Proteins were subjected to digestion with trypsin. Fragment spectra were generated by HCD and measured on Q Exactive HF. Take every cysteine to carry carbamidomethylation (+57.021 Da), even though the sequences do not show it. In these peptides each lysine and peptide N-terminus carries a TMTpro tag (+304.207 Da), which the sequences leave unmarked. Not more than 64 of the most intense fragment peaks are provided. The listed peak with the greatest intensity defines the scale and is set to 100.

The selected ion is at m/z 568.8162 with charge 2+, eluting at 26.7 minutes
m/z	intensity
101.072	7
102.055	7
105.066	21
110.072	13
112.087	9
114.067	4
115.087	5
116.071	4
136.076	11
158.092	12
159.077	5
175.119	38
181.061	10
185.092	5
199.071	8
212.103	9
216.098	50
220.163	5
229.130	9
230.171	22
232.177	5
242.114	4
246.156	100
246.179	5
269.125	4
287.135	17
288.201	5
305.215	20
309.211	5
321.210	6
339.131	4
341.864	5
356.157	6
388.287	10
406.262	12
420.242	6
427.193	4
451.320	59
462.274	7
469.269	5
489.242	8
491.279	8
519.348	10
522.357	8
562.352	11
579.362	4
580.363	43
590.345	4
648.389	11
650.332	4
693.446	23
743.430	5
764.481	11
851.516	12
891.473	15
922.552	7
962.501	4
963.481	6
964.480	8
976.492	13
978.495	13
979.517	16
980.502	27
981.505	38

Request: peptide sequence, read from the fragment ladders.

The precursor ion (m/z 568.8162, charge 2+) has a neutral mass of 1135.618 Da.

Take water plus a proton (19.018) as the start and read the y series from the C-terminus:
y1 175.119: +156.101 = R
y2 246.156: +71.037 = A
y4 489.242: +243.086 = maybe D + Q, or E + N, or G + W; order not shown
Subtracting the last y ion from MH+: 647.38 = a gap (residues unknown)

With a proton (1.007) as the starting point, the b ladder from the N-terminus reads:
b1 406.262: +405.255 = T with the terminal +304.21
b2 519.348: +113.086 = L/I
b3 648.389: +129.041 = E
b5 891.473: +243.084 = maybe D + Q, or E + N, or G + W; order not shown
Mass difference, last b ion to MH+ minus H2O: 227.14 = maybe A + R, or L/I + N, or Q + V; order not shown

The steps fix TLE<243.084>AR, where a mass stands for residues that they leave open. Any L could be I.

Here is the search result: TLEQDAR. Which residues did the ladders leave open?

243.084 = QD (calculated 243.086)
Calculated mass 1135.616 Da; observed 1135.618 Da.

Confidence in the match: very high, 98%
Fragment matches:
101.072 immonium Q
102.055 immonium E
112.087 immonium R-NH3
158.092 y1-NH3
175.119 y1
229.130 y2-NH3
246.156 y2
305.215 intact tag
406.262 b1
489.242 y4
519.348 b2
648.389 b3
891.473 b5